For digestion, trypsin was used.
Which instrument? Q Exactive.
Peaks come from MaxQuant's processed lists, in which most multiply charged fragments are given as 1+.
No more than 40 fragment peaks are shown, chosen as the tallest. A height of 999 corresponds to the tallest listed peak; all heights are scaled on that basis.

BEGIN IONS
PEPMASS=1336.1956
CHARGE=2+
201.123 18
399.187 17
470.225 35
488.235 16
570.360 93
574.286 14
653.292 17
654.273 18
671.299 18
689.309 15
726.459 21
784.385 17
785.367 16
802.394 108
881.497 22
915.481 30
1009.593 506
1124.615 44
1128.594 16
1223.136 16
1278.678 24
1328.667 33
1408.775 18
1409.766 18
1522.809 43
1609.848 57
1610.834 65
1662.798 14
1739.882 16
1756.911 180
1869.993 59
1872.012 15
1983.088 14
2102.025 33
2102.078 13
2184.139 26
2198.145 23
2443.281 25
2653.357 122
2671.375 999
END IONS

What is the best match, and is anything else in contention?
DISTASNIIFSNGNLDPWRPGGVLK
Est. probability: 99%
Competing matches: -

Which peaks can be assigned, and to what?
{"precursor": 2671.38, "y9": 1009.59, "y16": 1756.91, "b8": 802.39, "y6": 570.36, "y17": 1869.99, "y15": 1609.85, "y10": 1124.62, "y14": 1522.81, "b5-H2O": 470.23, "b19": 2102.03, "b9": 915.48, "y20": 2184.14, "y23": 2443.28, "y24^2+": 1278.68, "y7": 726.46, "a2": 201.12, "y13": 1408.78, "b7-H2O": 671.30, "b4-H2O": 399.19, "b8-H2O": 784.39, "b5": 488.24, "b8-NH3": 785.37, "y16-NH3": 1739.88, "b7": 689.31, "b16": 1662.80, "y18": 1983.09}

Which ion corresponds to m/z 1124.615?
Peak m/z 1124.615 -> y10: the last 10 residues (DPWRPGGVLK), charge 1+.

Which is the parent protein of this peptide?
Dipeptidyl peptidase 2 (NEMVEDRAFT_v1g84126, A7RK54), residues 375 to 399.

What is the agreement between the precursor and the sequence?
The theoretical value, m/z 1336.1956, yields a relative error of 0.0 ppm.

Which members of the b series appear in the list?
b5, b7, b8, b9, b16 and b19.